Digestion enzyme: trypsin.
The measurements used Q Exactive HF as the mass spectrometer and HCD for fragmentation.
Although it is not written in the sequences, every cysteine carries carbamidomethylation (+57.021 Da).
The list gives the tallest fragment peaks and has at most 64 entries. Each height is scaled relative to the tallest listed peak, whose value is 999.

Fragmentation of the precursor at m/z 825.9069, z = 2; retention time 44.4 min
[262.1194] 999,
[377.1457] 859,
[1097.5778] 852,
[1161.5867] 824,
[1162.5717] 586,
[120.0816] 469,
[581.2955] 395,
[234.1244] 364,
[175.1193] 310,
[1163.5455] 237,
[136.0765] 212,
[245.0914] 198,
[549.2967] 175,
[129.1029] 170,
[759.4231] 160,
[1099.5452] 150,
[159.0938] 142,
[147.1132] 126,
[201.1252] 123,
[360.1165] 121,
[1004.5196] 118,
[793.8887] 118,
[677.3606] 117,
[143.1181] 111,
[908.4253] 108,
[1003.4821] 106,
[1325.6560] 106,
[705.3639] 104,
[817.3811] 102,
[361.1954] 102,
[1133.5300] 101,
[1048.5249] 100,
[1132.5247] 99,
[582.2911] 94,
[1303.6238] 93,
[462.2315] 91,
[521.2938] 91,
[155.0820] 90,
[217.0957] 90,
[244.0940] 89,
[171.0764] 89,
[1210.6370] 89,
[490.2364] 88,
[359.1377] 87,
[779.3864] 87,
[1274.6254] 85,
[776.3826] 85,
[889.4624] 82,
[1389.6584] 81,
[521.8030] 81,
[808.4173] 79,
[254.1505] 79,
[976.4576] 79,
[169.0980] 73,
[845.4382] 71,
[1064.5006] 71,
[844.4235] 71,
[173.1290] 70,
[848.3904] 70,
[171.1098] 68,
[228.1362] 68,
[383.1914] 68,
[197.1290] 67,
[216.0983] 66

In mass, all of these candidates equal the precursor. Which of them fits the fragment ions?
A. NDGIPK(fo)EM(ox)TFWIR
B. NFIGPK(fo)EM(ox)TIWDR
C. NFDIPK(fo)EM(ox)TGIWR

Best fit: C
b and y ion matches: 1 for A, 3 for B and 11 for C.

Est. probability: 90%
Fragment matches:
y1	175.1193
y2	361.1954
y6	779.3864
y7	908.4253
y8	1064.5006
y9	1161.5867
y9^2	581.2955
y11	1389.6584
b2	262.1194
b3	377.1457
b4	490.2364
y9-64	1097.5778
b2-17	245.0914
b3-18	359.1377
b3-17	360.1165
a2	234.1244
a4	462.2315
precursor-17^2	817.3811
int(PK(fo))	254.1505
int(PK(fo)E)	383.1914
immonium F	120.0816
immonium W	159.0938